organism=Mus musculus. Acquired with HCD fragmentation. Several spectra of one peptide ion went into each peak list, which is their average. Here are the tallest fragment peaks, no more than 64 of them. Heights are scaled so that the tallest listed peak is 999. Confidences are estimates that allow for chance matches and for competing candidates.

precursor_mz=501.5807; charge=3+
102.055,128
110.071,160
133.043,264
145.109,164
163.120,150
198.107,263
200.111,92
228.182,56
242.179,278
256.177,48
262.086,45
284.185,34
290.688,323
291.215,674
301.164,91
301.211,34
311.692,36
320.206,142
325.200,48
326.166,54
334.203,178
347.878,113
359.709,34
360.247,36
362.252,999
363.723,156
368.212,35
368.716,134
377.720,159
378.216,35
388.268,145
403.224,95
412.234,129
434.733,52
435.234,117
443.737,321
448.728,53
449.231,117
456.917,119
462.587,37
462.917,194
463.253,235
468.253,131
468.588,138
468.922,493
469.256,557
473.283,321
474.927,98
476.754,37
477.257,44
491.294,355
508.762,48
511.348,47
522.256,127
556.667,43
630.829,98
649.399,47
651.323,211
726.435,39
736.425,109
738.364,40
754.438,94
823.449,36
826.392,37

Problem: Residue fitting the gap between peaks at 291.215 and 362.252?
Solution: The spacing comes out at 71.037. That corresponds to alanine (A), residue mass 71.037.

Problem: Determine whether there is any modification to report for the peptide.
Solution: Yes, it is modified: an iTRAQ 4-plex tag on the N-terminus, phosphorylation on S4, carbamidomethylation on C7 and an iTRAQ 4-plex tag on K10.

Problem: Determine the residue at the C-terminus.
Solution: Lysine, symbol K.

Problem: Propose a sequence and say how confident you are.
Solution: {"(itraq4)-RPLS(ph)SSC(cam)EAK(itraq4)": 0.85, "(itraq4)-RPLSS(ph)SC(cam)EAK(itraq4)": 0.10}
These differ only in where the modification sits.

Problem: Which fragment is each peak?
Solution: 102.06 is imm(E), 133.04 is imm(C(cam)), 145.11 is intact tag, 256.18 is b3++, 290.69 is b4-H3PO4++, 291.22 is y1, 301.21 is b1, 326.17 is y4++, 334.20 is b5-H3PO4++, 362.25 is y2, 377.72 is b6-H3PO4++, 378.22 is b6-H3PO4++ isotope, 468.92 is parent-H3PO4+++, 469.26 is parent-H3PO4+++ isotope, 473.28 is y3-H2O, 491.29 is y3, 511.35 is b3, 522.26 is b8-H3PO4++, 651.32 is y4, 738.36 is y5, 754.44 is b6-H3PO4

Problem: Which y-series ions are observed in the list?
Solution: y1, y2, y3, y4 and y5.

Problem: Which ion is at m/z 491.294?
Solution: The ion y3 gives the peak at m/z 491.294; it corresponds to the last 3 residues (EAK), charge 1+.

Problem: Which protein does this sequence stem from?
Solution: Phosphatase and actin regulator 4 (Phactr4, Q501J7), residues 171 to 180.

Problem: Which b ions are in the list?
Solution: b1 and b3.